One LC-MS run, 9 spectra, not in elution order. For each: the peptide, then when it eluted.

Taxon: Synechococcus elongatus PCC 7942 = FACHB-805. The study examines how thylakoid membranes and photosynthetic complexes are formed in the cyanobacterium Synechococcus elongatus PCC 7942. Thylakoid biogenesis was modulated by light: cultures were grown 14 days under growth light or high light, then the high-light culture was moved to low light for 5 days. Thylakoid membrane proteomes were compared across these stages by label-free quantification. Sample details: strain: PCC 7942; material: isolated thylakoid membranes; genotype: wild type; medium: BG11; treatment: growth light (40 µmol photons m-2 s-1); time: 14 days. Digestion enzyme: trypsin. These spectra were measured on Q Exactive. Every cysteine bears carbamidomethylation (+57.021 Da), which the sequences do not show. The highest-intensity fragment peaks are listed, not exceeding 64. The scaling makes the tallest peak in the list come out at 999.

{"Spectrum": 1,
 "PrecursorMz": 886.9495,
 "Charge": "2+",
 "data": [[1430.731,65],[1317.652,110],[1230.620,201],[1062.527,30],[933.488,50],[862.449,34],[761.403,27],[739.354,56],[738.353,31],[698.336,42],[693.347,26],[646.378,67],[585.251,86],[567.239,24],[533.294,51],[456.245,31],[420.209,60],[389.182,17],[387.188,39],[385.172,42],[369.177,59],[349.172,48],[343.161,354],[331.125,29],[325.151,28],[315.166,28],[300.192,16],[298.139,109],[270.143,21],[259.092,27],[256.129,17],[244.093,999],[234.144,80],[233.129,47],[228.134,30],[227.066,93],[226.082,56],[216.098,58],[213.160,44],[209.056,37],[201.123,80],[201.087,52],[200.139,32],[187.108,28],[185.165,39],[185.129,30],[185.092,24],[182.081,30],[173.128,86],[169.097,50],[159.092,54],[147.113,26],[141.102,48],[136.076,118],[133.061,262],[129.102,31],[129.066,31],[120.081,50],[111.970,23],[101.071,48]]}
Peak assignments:
- y_1 +K, 147.113
- y_2 +S, 234.144
- y_3 +D, 349.172
- y_4 +A, 420.209
- y_5 +L, 533.294
- y_6 +L, 646.378
- y_7 +D, 761.403
- y_8 +T, 862.449
- y_9 +A, 933.488
- y_10 +E, 1062.527
- y_12 +PA, 1230.620
- y_13 +S, 1317.652
- y_14 +L, 1430.731
- b_2 +DQ, 244.093
- b_3 +V, 343.161
- b_4 +L, 456.245
- y_1-H2O, 129.102
- b_2-H2O, 226.082
- b_2-NH3, 227.066
- b_3-H2O, 325.151
- a_2, 216.098
- a_3, 315.166
- internal-PA-CO, 141.102
- internal-PA, 169.097
- internal-LS-CO, 173.128
- internal-SP, 185.092
- internal-LA, 185.129
- internal-VL-CO, 185.165
- internal-QV-CO, 200.139
- internal-AE, 201.087
- internal-LS, 201.123
- internal-VL, 213.160
- internal-QV, 228.134
- internal-SPA, 256.129
- internal-PAE, 298.139
- internal-VLS, 300.192
- internal-PAEA, 369.177
- internal-SPAE, 385.172
- internal-LADS, 387.188
- internal-PAEATD, 585.251
- Q immonium, 101.071
Putative peptide: DQVLSPAEATDLLADSK, 99%
Recorded at 61.8 min

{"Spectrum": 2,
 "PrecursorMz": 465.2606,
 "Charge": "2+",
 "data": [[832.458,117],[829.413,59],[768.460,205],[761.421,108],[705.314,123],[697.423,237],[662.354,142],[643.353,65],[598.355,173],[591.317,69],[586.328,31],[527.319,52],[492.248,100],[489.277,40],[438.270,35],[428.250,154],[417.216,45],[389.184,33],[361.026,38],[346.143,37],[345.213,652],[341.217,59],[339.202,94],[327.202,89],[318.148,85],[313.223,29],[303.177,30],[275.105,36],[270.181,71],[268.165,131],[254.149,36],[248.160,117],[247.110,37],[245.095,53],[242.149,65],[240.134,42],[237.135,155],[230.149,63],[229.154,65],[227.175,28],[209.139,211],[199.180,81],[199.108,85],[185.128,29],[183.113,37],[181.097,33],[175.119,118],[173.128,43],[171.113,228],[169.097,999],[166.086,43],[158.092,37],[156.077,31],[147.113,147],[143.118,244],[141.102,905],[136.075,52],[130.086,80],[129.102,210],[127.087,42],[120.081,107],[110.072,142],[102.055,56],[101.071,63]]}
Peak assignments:
- y_1 +K, 147.113
- y_2 +T, 248.160
- y_3 +P, 345.213
- y_4 +M[Oxidation], 492.248
- y_5 +V, 591.317
- y_6 +A, 662.354
- y_7 +V, 761.421
- y_8 +A, 832.458
- b_2 +PA, 169.097
- b_3 +V, 268.165
- b_4 +A, 339.202
- b_5 +V, 438.270
- y_1-H2O, 129.102
- y_1-NH3, 130.086
- y_2-H2O, 230.149
- y_3-H2O, 327.202
- y_4-CH4SO, 428.250
- y_5-CH4SO, 527.319
- y_6-CH4SO, 598.355
- y_7-CH4SO, 697.423
- y_8-CH4SO, 768.460
- a_2, 141.102
- internal-AV-CO, 143.118
- internal-AV, 171.113
- internal-PT-H2O, 181.097
- internal-PT, 199.108
- internal-AVA, 242.149
- internal-M[Oxidation]P, 245.095
- internal-VM[Oxidation], 247.110
- internal-VAV, 270.181
- internal-AVM[Oxidation], 318.148
- internal-AVAV, 341.217
- internal-M[Oxidation]PT, 346.143
- internal-VAVM[Oxidation], 417.216
Putative peptide: PAVAVM[Oxidation]PTK, 99%
Recorded at 24.1 min

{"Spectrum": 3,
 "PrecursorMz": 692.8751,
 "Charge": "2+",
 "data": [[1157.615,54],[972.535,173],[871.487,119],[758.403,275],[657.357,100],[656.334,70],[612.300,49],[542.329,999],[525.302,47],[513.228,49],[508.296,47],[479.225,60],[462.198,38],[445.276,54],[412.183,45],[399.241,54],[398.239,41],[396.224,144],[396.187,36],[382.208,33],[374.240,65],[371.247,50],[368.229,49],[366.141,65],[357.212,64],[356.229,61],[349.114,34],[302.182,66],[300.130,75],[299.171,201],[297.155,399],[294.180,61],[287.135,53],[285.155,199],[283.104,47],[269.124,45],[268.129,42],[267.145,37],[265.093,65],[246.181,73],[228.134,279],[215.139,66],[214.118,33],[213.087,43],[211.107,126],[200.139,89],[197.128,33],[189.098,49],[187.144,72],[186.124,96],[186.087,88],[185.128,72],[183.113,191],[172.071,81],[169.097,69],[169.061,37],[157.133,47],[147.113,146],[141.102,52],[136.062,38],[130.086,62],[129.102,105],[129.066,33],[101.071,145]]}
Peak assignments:
- y_1 +K, 147.113
- y_2 +V, 246.181
- y_3 +Q, 374.240
- y_4 +A, 445.276
- y_5 +P, 542.329
- y_6 +D, 657.357
- y_7 +T, 758.403
- y_8 +I, 871.487
- y_9 +T, 972.535
- y_11 +GQ, 1157.615
- b_2 +LN, 228.134
- b_3 +G, 285.155
- y_1-H2O, 129.102
- y_1-NH3, 130.086
- y_3-H2O, 356.229
- y_3-NH3, 357.212
- y_5-NH3, 525.302
- b_2-NH3, 211.107
- b_3-H2O, 267.145
- b_3-NH3, 268.129
- b_4-NH3, 396.187
- a_2, 200.139
- internal-PA-CO, 141.102
- internal-PA, 169.097
- internal-NG, 172.071
- internal-GQ, 186.087
- internal-TI-CO, 187.144
- internal-TI-H2O, 197.128
- internal-DP, 213.087
- internal-TI, 215.139
- internal-GQT-H2O, 269.124
- internal-GQT, 287.135
- internal-PAQ, 297.155
- internal-AQV, 299.171
- internal-NGQ, 300.130
- internal-PAQV, 396.224
- internal-DPAQ, 412.183
- Q immonium, 101.071
Putative peptide: LNGQTITDPAQVK, 99%
Recorded at 34.6 min

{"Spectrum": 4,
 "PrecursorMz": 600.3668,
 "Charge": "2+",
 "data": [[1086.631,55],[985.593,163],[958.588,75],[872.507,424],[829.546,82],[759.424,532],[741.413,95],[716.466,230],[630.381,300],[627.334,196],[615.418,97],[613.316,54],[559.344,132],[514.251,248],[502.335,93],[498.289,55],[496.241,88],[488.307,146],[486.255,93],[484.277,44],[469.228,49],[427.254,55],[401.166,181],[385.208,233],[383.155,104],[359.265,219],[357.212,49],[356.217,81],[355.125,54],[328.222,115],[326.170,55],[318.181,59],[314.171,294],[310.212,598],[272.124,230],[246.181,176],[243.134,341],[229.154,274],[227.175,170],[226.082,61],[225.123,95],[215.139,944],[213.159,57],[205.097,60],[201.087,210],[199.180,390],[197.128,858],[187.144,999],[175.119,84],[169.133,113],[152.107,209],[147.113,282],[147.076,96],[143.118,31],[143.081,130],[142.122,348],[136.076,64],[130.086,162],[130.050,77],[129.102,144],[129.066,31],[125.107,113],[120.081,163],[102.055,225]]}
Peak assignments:
- y_1 +K, 147.113
- y_2 +V, 246.181
- y_3 +L, 359.265
- y_4 +E, 488.307
- y_5 +A, 559.344
- y_6 +A, 630.381
- y_7 +E, 759.424
- y_8 +L, 872.507
- y_9 +L, 985.593
- y_10 +T, 1086.631
- b_2 +LT, 215.139
- b_3 +L, 328.222
- y_1-H2O, 129.102
- y_1-NH3, 130.086
- y_2-NH3, 229.154
- y_7-H2O, 741.413
- b_2-H2O, 197.128
- b_3-H2O, 310.212
- a_2, 187.144
- internal-AA, 143.081
- internal-LL-CO, 199.180
- internal-EA, 201.087
- internal-LV, 213.159
- internal-LE-H2O, 225.123
- internal-LL, 227.175
- internal-LE, 243.134
- internal-EAA, 272.124
- internal-LEA, 314.171
- internal-LLE, 356.217
- internal-LEAA, 385.208
- internal-EAAE, 401.166
- internal-LLEA, 427.254
- E immonium, 102.055
Putative peptide: LTLLEAAELVK, 99%
Recorded at 65.1 min

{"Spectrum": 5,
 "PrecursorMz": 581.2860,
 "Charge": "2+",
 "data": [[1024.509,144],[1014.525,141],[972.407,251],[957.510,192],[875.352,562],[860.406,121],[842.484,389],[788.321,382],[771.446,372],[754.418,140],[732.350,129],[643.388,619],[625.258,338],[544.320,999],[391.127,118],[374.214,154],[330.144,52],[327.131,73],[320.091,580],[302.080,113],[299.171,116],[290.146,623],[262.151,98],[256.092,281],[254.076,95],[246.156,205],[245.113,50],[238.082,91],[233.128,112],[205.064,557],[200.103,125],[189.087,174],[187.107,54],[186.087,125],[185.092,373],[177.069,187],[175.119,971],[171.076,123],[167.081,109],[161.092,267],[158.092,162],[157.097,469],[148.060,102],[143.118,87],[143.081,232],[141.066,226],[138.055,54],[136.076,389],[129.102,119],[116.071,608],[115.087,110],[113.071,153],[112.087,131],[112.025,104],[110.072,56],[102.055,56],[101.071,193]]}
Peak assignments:
- y_1 +R, 175.119
- y_2 +A, 246.156
- y_3 +Q, 374.214
- y_5 +GL, 544.320
- y_6 +V, 643.388
- y_7 +Q, 771.446
- y_8 +A, 842.484
- y_9 +D, 957.510
- y_10 +G, 1014.525
- b_2 +M[Oxidation]G, 205.064
- b_3 +D, 320.091
- b_4 +A, 391.127
- y_1-NH3, 158.092
- y_7-NH3, 754.418
- b_2-CH4SO, 141.066
- b_3-CH4SO, 256.092
- b_3-H2O, 302.080
- b_4-CH4SO, 327.131
- a_2, 177.069
- internal-VG-CO, 129.102
- internal-VG, 157.097
- internal-AQ, 200.103
- internal-AQV, 299.171
- Q immonium, 101.071
- R-NH3 immonium, 112.087
Putative peptide: M[Oxidation]GDAQVGLQAR, 99%
Recorded at 27.2 min

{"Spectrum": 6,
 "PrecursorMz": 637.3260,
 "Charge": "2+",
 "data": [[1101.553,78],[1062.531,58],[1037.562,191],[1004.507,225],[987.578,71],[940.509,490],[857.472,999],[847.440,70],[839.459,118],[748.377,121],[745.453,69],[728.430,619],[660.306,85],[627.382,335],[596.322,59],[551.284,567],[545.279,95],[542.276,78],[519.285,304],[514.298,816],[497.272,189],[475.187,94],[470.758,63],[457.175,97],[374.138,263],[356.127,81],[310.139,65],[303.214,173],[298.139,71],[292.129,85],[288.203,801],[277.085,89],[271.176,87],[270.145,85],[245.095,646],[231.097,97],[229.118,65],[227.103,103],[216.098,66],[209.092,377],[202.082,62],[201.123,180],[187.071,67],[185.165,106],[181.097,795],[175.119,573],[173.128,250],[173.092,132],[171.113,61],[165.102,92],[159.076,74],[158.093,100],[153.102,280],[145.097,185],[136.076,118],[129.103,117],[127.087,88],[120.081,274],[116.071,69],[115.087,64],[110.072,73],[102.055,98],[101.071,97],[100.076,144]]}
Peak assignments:
- y_1 +R, 175.119
- y_2 +I, 288.203
- y_4 +PE, 514.298
- y_5 +L, 627.382
- y_6 +T, 728.430
- y_7 +E, 857.472
- y_8 +M[Oxidation], 1004.507
- y_9 +P, 1101.553
- y_9^2, 551.284
- b_2 +AT, 173.092
- b_3 +P, 270.145
- y_1-NH3, 158.093
- y_2-NH3, 271.176
- y_4-NH3, 497.272
- y_7-H2O, 839.459
- y_8-CH4SO, 940.509
- y_9-CH4SO, 1037.562
- y_9-CH4SO^2, 519.285
- y_9-H2O^2, 542.276
- a_2, 145.097
- internal-PE-H2O, 209.092
- internal-PE, 227.103
- internal-ET, 231.097
- internal-PM[Oxidation], 245.095
- internal-M[Oxidation]E, 277.085
- internal-PM[Oxidation]E-H2O, 356.127
- internal-PM[Oxidation]E, 374.138
- internal-TPM[Oxidation]E, 475.187
- E immonium, 102.055
Putative peptide: ATPM[Oxidation]ETLPEIR, 99%
Recorded at 40.3 min

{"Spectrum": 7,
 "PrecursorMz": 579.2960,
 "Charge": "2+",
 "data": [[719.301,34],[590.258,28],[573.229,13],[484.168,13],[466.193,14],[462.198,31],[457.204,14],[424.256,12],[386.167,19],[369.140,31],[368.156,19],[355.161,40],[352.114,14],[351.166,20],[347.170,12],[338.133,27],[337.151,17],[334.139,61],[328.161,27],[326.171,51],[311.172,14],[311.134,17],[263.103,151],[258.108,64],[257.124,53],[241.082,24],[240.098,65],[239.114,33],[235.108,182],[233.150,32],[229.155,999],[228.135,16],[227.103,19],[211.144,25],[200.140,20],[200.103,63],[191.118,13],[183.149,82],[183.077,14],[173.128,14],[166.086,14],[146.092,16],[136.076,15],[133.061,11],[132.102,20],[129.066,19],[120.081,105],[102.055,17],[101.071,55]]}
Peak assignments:
- y_1 +L, 132.102
- y_2 +P, 229.155
- b_2 +DF, 263.103
- b_3 +A, 334.139
- b_4 +Q, 462.198
- b_5 +Q, 590.258
- b_6 +E, 719.301
- y_2-H2O, 211.144
- b_5-NH3, 573.229
- a_2, 235.108
- internal-AQ, 200.103
- internal-EP, 227.103
- internal-QE-H2O, 240.098
- internal-QQ, 257.124
- internal-QE, 258.108
- internal-AQQ, 328.161
- internal-QEP-H2O, 337.151
- internal-FAQ, 347.170
- internal-QEP, 355.161
- internal-QQE-H2O, 368.156
- internal-QQE, 386.167
- internal-AQQE, 457.204
- Q immonium, 101.071
- E immonium, 102.055
- F immonium, 120.081
Putative peptide: DFAQQEPLPL, 99%
Recorded at 69.5 min

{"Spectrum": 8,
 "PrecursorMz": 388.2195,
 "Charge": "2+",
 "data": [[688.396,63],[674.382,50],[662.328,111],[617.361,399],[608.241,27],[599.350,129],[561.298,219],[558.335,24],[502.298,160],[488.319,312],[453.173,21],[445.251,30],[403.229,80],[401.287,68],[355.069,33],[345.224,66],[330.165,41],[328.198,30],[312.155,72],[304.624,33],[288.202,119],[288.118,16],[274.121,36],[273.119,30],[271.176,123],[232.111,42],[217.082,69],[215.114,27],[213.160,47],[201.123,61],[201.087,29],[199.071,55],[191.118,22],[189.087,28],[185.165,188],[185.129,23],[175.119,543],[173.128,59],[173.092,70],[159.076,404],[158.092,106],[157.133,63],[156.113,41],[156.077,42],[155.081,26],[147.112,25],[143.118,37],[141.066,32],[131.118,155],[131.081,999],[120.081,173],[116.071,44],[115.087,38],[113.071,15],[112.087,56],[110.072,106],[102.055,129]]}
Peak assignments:
- y_1 +R, 175.119
- y_2 +L, 288.202
- y_3 +L, 401.287
- y_4 +S, 488.319
- y_5 +E, 617.361
- y_6 +A, 688.396
- b_2 +SA, 159.076
- b_3 +E, 288.118
- y_1-NH3, 158.092
- y_2-NH3, 271.176
- y_5-H2O, 599.350
- b_2-H2O, 141.066
- a_2, 131.081
- internal-AE-CO, 173.092
- internal-SL-CO, 173.128
- internal-ES-CO, 189.087
- internal-ES-H2O, 199.071
- internal-AE, 201.087
- internal-SL, 201.123
- internal-ES, 217.082
- internal-ESL-H2O, 312.155
- internal-ESL, 330.165
- E immonium, 102.055
- R-NH3 immonium, 112.087
Putative peptide: SAESLLR, 99%
Recorded at 30.3 min

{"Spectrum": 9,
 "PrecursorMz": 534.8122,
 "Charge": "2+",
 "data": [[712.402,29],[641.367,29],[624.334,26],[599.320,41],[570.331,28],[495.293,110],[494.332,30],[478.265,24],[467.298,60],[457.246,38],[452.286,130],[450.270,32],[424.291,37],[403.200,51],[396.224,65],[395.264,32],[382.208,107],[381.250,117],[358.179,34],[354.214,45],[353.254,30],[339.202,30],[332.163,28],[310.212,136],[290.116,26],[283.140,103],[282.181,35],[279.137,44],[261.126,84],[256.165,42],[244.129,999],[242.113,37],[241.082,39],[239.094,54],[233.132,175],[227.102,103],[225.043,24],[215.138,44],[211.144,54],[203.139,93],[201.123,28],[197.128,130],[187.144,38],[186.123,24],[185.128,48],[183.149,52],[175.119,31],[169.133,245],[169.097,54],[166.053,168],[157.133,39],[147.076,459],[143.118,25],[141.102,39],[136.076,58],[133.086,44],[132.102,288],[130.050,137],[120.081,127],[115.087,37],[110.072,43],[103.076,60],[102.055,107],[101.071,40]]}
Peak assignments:
- y_1 +Q, 147.076
- y_2 +P, 244.129
- b_2 +M[Oxidation]L, 261.126
- b_3 +P, 358.179
- b_4 +V, 457.246
- b_5 +L, 570.331
- b_6 +A, 641.367
- b_7 +A, 712.402
- y_1-NH3, 130.050
- y_2-NH3, 227.102
- y_3-H2O, 339.202
- b_2-CH4SO, 197.128
- a_2, 233.132
- internal-LAA, 256.165
- internal-AIP, 282.181
- internal-LPV, 310.212
- internal-PVLA, 381.250
- internal-PVLAA, 452.286
- Q immonium, 101.071
Putative peptide: M[Oxidation]LPVLAAIPQ, 99%
Recorded at 66.3 min